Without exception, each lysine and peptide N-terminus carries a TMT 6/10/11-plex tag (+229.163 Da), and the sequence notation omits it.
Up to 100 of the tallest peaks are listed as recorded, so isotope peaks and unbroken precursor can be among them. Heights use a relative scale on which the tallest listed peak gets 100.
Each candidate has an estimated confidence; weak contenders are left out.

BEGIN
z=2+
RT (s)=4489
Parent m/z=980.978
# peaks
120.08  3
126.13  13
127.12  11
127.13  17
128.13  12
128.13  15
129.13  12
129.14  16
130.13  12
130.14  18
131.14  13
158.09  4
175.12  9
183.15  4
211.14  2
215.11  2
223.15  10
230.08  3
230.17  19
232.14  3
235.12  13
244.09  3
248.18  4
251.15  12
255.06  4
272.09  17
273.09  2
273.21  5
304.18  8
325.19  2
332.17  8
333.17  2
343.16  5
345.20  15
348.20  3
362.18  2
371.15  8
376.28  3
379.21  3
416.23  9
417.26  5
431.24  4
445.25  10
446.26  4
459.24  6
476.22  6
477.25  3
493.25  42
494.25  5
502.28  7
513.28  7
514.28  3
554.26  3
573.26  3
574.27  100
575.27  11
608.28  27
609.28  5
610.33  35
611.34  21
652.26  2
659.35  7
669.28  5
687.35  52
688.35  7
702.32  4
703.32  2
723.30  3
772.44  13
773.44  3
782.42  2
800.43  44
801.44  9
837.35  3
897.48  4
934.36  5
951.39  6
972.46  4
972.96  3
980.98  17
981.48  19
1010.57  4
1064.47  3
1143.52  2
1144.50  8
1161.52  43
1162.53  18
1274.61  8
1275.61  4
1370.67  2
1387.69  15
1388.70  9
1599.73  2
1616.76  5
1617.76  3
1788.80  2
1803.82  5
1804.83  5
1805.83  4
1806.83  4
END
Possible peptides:
1. DNDLLPINNDDNFGR (high, 99%)
PTMs: only the fixed ones
Chemical formula: C80[13C]4H130N23[15N]O30
Calculated monoisotopic mass: 1959.9489 Da
Explained intensity: 76%
Cleavages seen: 14 of 14
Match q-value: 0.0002
Source protein: LD29223p (par-6, O97111)
Species: Drosophila melanogaster
Residues whose order the peaks leave open: none
Annotated peaks: 120.08 imm(F), 126.13 reporter ion, 127.12 reporter ion, 127.13 reporter ion, 128.13 reporter ion, 128.13 reporter ion, 129.13 reporter ion, 129.14 reporter ion, 130.13 reporter ion, 130.14 reporter ion, 131.14 reporter ion, 158.09 y1-NH3+, 175.12 y1+, 183.15 internal LP-CO, 211.14 internal LP, 215.11 y2-NH3+, 230.08 internal ND, 230.17 tag ion, 232.14 y2+, 325.19 internal PIN, 343.16 internal NDL, 345.20 b1+, 362.18 y3-NH3+, 379.21 y3+, 431.24 a2+, 459.24 b2+, 476.22 y4-NH3+, 493.25 y4+, 494.25 y4+ 13C, 554.26 internal PINND, 574.27 b3+, 575.27 b3+ 13C, 608.28 y5+, 609.28 y5+ 13C, 659.35 a4+, 669.28 internal PINNDD, 687.35 b4+, 688.35 b4+ 13C, 723.30 y6+, 772.44 a5+, 773.44 a5+ 13C, 782.42 b5-H2O+, 800.43 b5+, 801.44 b5+ 13C, 837.35 y7+, 897.48 b6+, 934.36 y8-NH3+, 951.39 y8+, 972.46 parent-NH3++, 972.96 parent-NH3++ 13C, 980.98 parent++, 981.48 parent++ 13C, 1010.57 b7+, 1064.47 y9+, 1143.52 y10-H2O+, 1144.50 y10-NH3+, 1161.52 y10+, 1162.53 y10+ 13C, 1274.61 y11+, 1275.61 y11+ 13C, 1370.67 y12-NH3+, 1387.69 y12+, 1388.70 y12+ 13C, 1599.73 y14-NH3+, 1616.76 y14+, 1617.76 y14+ 13C

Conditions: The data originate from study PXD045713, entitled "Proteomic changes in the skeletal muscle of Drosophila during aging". Sample from Drosophila melanogaster. Experimental condition: run type: fraction series; strain: w1118; material: thorax (skeletal muscle), male; mixed conditions: age 1 week and 8 weeks; fraction: 2. Digestion protease: trypsin. Mass spectrometer Orbitrap Fusion, fragmentation HCD.